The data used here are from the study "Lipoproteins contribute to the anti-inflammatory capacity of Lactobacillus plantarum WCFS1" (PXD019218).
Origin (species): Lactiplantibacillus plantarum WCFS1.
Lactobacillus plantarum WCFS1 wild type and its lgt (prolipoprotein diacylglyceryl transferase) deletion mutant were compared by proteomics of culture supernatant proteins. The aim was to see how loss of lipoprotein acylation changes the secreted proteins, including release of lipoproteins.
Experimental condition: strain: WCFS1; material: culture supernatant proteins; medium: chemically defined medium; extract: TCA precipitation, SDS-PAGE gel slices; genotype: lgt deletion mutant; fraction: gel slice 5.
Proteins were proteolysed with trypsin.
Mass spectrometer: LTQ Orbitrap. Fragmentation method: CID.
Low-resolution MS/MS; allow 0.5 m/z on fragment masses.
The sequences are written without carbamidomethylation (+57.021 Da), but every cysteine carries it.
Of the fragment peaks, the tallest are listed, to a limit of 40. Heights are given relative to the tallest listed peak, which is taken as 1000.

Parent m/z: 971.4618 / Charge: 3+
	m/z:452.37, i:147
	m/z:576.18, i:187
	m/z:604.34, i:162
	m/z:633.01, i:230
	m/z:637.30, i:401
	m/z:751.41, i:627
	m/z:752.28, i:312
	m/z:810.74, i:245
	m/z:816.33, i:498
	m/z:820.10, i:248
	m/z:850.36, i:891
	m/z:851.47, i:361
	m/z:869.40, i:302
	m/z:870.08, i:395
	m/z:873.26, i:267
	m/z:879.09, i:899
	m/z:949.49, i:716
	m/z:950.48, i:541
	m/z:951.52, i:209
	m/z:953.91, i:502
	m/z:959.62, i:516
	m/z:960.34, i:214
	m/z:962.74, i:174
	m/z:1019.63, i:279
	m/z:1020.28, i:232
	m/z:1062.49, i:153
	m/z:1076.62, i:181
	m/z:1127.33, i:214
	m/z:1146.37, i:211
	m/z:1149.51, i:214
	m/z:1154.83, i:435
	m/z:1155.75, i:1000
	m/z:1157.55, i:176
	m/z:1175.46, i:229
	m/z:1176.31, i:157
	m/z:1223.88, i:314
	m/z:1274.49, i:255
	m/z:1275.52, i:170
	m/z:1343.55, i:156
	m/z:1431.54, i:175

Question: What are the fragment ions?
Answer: 452.37 is y3, 637.30 is y5, 751.41 is y6, 850.36 is y7, 949.49 is y8, 1062.49 is y9, 1149.51 is y10, 633.01 is y11(2+), 820.10 is y15(2+), 869.40 is y16(2+), 962.74 is y18(2+), 1019.63 is y19(2+), 1154.83 is y22(2+), 1223.88 is y23(2+), 879.09 is y25(3+), 604.34 is b5, 1175.46 is b11, 1274.49 is b12, 1157.55 is b11-H2O, 1343.55 is b13-H2O, 576.18 is a5, 752.28 is y6 isotope, 851.47 is y7 isotope, 950.48 is y8 isotope, 1176.31 is b11 isotope, 1275.52 is b12 isotope

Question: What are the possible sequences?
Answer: {"YDSTHGTLNADVSATDDSIVVNGKNYR": "confident"}

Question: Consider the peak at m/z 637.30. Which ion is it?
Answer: The peak at m/z 637.30 is assigned to y5, which represents the last 5 residues (GKNYR), charge 1+.

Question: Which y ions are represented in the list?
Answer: y3, y5, y6, y7, y8, y9, y10, y11, y15, y16, y18, y19, y22, y23 and y25.

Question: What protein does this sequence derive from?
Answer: Glyceraldehyde-3-phosphate dehydrogenase (gapB, F9UM10), residues 51 to 77.